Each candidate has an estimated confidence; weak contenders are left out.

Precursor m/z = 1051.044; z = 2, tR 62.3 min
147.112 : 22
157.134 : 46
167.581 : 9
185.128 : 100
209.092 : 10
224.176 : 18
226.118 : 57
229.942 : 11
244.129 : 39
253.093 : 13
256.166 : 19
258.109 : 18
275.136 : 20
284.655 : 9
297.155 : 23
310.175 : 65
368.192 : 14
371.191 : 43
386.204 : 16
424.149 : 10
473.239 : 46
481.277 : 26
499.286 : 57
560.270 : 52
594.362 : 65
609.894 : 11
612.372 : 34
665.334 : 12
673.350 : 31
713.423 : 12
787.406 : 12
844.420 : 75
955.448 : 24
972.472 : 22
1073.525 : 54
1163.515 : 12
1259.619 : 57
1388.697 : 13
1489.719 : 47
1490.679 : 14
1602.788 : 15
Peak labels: y1 +K at 147.112, y2 +Y at 310.175, y3 +Y at 473.239, y4 +S at 560.270, y5 +L at 673.350, y6 +N at 787.406, y7 +G at 844.420, y8 +Q at 972.472, y9 +T at 1073.525, y11 +SV at 1259.619, y13 +TE at 1489.719, y14 +L at 1602.788, b2 +IA at 185.128, b3 +A at 256.166, b4 +D at 371.191, b5 +K at 499.286, b6 +L at 612.372, b7 +T at 713.423, y8-NH3 at 955.448, b5-H2O at 481.277, b6-H2O at 594.362, a2 at 157.134, internal DK at 244.129, internal AAD at 258.109, internal AADK at 386.204
Match: IAADKLTESVTQGNLSYYK (prob. 99%)
Molecular formula: C93H149N23O32 | Monoisotopic mass: 2100.0739 Da | Matched intensity: 79% | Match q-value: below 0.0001 | Protein match: DEAD-box ATP-dependent RNA helicase CshA (cshA, A0A0B6AW52) | Residues: 381-399 | Species: Priestia megaterium | Neutral mass: 2100.073 Da | Order not shown by the fragments: I1-A2, S9-V10

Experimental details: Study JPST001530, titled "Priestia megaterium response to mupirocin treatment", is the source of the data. The biological material was derived from Priestia megaterium NBRC 15308 = ATCC 14581. Experimental condition: strain: NBRC 15308 (ATCC 14581). The digestion used trypsin. Spectra were acquired on Q Exactive.